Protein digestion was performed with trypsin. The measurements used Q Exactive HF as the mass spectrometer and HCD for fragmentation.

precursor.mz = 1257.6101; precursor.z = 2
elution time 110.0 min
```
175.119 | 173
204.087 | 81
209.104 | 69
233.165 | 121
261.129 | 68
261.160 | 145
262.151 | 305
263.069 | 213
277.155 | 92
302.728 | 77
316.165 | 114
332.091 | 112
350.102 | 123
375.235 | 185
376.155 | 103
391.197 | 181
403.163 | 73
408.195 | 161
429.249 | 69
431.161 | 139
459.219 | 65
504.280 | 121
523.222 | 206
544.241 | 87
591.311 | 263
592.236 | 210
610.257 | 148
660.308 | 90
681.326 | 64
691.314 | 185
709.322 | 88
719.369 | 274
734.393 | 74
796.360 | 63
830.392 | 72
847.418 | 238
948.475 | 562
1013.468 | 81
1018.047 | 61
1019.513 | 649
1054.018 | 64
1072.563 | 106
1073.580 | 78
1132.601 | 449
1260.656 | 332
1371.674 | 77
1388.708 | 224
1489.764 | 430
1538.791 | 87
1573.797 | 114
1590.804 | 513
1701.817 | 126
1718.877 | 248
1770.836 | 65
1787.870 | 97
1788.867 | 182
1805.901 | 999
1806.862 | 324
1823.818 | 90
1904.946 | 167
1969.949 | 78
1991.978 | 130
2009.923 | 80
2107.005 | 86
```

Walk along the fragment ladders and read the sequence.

The precursor appears at m/z 1257.6101 with charge 2+; its neutral mass is 2513.206 Da.

y series read C-terminus first; origin at water plus a proton (19.018):
y1 175.119: +156.101 = R
y2 262.151: +87.032 = S
y3 375.235: +113.084 = L/I
y4 504.280: +129.045 = E
y5 591.311: +87.031 = S
y6 719.369: +128.058 = Q
y7 847.418: +128.049 = Q
y8 948.475: +101.057 = T
y9 1019.513: +71.038 = A
y10 1132.601: +113.088 = L/I
y11 1260.656: +128.055 = Q
y12 1388.708: +128.052 = Q
y13 1489.764: +101.056 = T
y14 1590.804: +101.040 = T
y15 1718.877: +128.073 = Q
y16 1805.901: +87.024 = S
Difference between MH+ and the last y ion: 708.31 = residues not identified by this step

We read the b series from the N-terminus, starting from a proton (1.007):
b2 261.160: +260.153 = possibly F + L/I
b3 408.195: +147.035 = M(+15.99)
b4 523.222: +115.027 = D
b5 610.257: +87.035 = S
b6 709.322: +99.065 = V
b7 796.360: +87.038 = S

Combined: {260.153}M(+15.99)DSVSQTTQQLATQQSELSR. These steps give only the mass of each gap. Leu and Ile weigh the same, so both are written L.

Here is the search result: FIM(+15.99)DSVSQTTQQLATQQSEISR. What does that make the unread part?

260.153 Da is FI, whose residues add up to 260.152.
Its calculated mass is 2513.207 Da, and the precursor gives 2513.206.

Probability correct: 0.99
Annotated peaks:
y1 175.119
y2 262.151
y3 375.235
y4 504.280
y5 591.311
y6 719.369
y7 847.418
y8 948.475
y9 1019.513
y10 1132.601
y11 1260.656
y12 1388.708
y13 1489.764
y14 1590.804
y15 1718.877
y16 1805.901
y19 2107.005
y19++ 1054.018
b2 261.160
b3 408.195
b4 523.222
b5 610.257
b6 709.322
b7 796.360
y7-NH3 830.392
y12-NH3 1371.674
y14-NH3 1573.797
y16-H2O 1787.870
y16-NH3 1788.867
b5-H2O 592.236
b6-H2O 691.314
a2 233.165
a6 681.326
internal IM(+15.99) 261.129
internal M(+15.99)D 263.069
internal M(+15.99)DS-H2O 332.091
internal M(+15.99)DS 350.102
internal IM(+15.99)D 376.155
internal QTTQ 459.219